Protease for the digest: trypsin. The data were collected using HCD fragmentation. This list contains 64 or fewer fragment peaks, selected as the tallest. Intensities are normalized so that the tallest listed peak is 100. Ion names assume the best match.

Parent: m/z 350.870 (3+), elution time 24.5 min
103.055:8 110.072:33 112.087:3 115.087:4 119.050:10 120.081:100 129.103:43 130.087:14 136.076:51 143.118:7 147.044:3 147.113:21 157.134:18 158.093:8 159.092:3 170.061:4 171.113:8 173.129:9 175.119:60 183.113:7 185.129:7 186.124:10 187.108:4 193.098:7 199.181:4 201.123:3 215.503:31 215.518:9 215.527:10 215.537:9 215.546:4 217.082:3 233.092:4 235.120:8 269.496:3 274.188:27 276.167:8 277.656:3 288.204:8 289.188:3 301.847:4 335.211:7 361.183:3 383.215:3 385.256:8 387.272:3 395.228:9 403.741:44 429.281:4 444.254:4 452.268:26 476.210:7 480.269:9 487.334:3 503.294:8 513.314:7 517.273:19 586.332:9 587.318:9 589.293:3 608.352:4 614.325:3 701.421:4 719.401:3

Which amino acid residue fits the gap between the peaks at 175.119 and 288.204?
Taking the difference yields 113.085, in agreement with leucine or isoleucine (L/I), residue mass 113.084.

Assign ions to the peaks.
H immonium (110.07), R-NH3 immonium (112.09), F immonium (120.08), y1-NH3+ (158.09), y1+ (175.12), y6+++ (269.50), y2+ (288.20), y7+++ (301.85), y5++ (335.21), y3+ (385.26), y6-NH3++ (395.23), y6++ (403.74), y7++ (452.27), y4+ (513.31)

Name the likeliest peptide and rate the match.
FPHRQPLR (prob. 99%)